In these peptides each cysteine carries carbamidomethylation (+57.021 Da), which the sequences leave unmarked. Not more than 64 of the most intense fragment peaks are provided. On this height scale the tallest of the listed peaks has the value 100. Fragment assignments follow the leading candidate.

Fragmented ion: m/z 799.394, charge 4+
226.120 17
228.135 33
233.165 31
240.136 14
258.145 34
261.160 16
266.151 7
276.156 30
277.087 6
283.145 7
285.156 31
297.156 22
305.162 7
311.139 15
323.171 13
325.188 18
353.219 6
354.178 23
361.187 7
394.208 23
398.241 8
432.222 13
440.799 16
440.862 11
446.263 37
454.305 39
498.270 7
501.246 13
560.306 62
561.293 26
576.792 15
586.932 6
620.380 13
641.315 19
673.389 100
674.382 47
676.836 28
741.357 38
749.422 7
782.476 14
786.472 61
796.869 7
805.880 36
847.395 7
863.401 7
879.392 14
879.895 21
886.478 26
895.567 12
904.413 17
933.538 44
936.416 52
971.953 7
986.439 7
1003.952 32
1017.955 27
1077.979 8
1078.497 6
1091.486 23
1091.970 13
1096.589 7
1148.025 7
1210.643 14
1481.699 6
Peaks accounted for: y2 +EK at 276.156; y4 +GI at 446.263; y5 +N at 560.306; y6 +I at 673.389; y7 +I at 786.472; y8 +F at 933.538; y11 +GGY at 1210.643; b2 +NL at 228.135; b3 +P at 325.188; y2-H2O at 258.145; ING internal at 285.156; PQA internal at 297.156; PPQ internal at 323.171; PPQA internal at 394.208; IING internal at 398.241; PPQALI internal at 620.380
Matches:
1) NLPPQALIEHHEEAEEM[Oxidation]GGYFIINGIEK (prob. 0.90)
Formula: C142H216N36O46S
Calculated mass: 3193.5390 Da
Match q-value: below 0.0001
Source protein: DNA-directed RNA polymerase I subunit RPA2 (POLR1B, Q9H9Y6)
Position in protein: 150-177
Stretches of unproven order: N1-L2, P4-M17, G18-Y20, G25-I26, E27-K28

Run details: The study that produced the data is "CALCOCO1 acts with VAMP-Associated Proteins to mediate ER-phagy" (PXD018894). Material from Homo sapiens was analysed. Recorded for this sample: strain: Flp-In T-REx HEK293; material: cell lysate; genotype: stable expression of EGFP-CALCOCO1; treatment: bait: EGFP-CALCOCO1; extract: GFP immunoprecipitate. Protease for the digest: trypsin. The measurements used Q Exactive as the mass spectrometer and HCD for fragmentation.